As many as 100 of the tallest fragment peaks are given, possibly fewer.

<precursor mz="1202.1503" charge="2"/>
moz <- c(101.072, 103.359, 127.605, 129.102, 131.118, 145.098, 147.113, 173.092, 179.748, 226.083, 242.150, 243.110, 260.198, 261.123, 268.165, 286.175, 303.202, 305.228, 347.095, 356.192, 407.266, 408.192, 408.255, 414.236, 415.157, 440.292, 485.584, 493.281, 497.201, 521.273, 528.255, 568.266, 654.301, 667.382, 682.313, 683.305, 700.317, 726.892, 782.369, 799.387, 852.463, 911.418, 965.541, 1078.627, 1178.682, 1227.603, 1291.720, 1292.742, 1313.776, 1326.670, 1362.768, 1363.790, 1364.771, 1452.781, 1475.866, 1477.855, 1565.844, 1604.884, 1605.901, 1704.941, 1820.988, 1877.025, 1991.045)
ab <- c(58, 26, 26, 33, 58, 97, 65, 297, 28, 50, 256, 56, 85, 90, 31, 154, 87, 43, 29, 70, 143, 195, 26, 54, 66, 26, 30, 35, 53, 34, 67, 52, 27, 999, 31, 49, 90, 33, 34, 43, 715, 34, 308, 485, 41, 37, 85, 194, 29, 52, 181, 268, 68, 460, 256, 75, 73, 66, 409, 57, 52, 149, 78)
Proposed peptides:
1) TALQNGDVELANVLLGQPYFIK: almost certain, 99%
Mods: none
Molecular formula: C110H175N27O33
Mass error: +0.6 ppm
Bonds covered: 15 of 21
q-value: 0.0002
Measured neutral mass: 2402.286 Da
Stretches of unproven order: T1-A2, N5-D7, N12-V13, G16-Q17, P18-Y19
Explained peaks: imm. Q at 101.072; y1-H2O at 129.102; a2 at 145.098; y1 at 147.113; b2 at 173.092; LQ internal at 242.150; QN internal at 243.110; y2 at 260.198; PY internal at 261.123; b3-H2O at 268.165; b3 at 286.175; LQN internal at 356.192; y3 at 407.266; PYF internal at 408.192; b4 at 414.236; QNGD internal at 415.157; PYFI internal at 521.273; b6-NH3 at 568.266; y5 at 667.382; b7-H2O at 682.313; b7-NH3 at 683.305; b7 at 700.317; b8-NH3 at 782.369; b8 at 799.387; y7 at 852.463; b9-NH3 at 911.418; y8 at 965.541; y9 at 1078.627; y11 at 1291.720; y12 at 1362.768; y13 at 1475.866; y14 at 1604.884

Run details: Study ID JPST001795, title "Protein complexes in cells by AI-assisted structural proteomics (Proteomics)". The biological source of the sample is Bacillus subtilis subsp. subtilis str. 168. Experimental condition: strain: 168. Proteolysis was carried out with trypsin. Which instrument? Q Exactive.